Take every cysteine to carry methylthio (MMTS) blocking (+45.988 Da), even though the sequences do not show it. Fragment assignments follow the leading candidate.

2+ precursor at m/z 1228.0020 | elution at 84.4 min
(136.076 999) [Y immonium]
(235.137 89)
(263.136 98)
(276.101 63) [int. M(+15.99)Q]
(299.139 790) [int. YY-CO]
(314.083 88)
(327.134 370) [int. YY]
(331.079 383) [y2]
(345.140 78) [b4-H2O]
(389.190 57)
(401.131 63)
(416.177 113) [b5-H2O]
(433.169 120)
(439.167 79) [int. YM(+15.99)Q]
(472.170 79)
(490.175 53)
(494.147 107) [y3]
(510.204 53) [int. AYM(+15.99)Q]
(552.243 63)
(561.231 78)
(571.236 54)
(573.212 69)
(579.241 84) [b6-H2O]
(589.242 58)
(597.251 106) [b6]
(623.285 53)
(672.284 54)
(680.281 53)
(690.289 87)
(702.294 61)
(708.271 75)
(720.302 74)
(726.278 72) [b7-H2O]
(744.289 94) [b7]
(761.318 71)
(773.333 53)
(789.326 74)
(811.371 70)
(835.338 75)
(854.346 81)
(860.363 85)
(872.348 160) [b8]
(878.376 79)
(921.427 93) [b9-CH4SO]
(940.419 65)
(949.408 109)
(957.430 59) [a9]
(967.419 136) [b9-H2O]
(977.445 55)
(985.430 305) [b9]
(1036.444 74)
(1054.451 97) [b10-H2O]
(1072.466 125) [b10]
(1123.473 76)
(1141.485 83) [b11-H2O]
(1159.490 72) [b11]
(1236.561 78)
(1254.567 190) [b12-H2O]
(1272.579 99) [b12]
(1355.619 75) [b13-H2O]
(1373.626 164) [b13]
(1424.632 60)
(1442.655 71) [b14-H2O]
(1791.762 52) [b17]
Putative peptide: SSSTAYM(+15.99)QLSSLTSEDSAVYYC
Match probability: 99%
Modified residues: oxidation on M7
Mass error: -0.8 ppm
Specificity: one end was not made by the enzyme
Order taken from the database: S1-Y6, S14-S17, A18-V19, Y21-C22

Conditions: Material from Arabidopsis thaliana was analysed. Sample details: extract: anti-GFP immunoprecipitation. For digestion, trypsin was used. These spectra were measured on Orbitrap Exploris 480.